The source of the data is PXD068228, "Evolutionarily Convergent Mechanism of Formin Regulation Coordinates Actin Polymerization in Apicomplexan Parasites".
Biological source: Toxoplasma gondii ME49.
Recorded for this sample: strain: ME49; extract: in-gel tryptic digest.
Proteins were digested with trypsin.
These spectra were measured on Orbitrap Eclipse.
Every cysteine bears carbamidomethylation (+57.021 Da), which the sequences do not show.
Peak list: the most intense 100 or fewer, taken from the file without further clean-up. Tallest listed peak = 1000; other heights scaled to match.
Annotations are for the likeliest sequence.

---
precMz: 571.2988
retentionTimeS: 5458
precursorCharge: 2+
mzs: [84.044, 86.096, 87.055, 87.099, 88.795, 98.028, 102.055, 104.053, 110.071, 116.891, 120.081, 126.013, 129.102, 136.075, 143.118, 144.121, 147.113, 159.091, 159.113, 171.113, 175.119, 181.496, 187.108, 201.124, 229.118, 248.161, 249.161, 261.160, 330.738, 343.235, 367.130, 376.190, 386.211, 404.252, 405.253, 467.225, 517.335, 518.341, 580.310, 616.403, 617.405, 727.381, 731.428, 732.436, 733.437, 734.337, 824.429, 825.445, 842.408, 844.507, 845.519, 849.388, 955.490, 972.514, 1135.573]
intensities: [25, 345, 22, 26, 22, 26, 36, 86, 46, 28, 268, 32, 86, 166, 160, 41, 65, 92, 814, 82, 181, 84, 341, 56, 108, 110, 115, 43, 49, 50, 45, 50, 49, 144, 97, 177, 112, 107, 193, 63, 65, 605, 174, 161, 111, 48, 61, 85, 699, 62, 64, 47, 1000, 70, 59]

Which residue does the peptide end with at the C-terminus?
Arginine, symbol R.

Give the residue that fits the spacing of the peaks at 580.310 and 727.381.
The two peaks differ by 147.071; this matches phenylalanine (F), residue mass 147.068.

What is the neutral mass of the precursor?
By the relation M = (m/z − 1.00728) × 2, M is 1140.583 Da.

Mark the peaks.
175.119 y1 +R; 467.225 y3 +YE; 580.310 y4 +L; 727.381 y5 +F; 842.408 y6 +D; 955.490 y7 +L; 187.108 b2 +SV; 159.113 a2; 201.124 int. LD-CO; 229.118 int. LD; 261.160 int. FL; 376.190 int. LDF; 84.044 imm E-H2O; 86.096 imm L/I; 102.055 imm E; 120.081 imm F; 136.075 imm Y; 87.099 imm L/I isotope

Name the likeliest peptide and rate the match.
SVLDFLYER
Probability correct: 0.99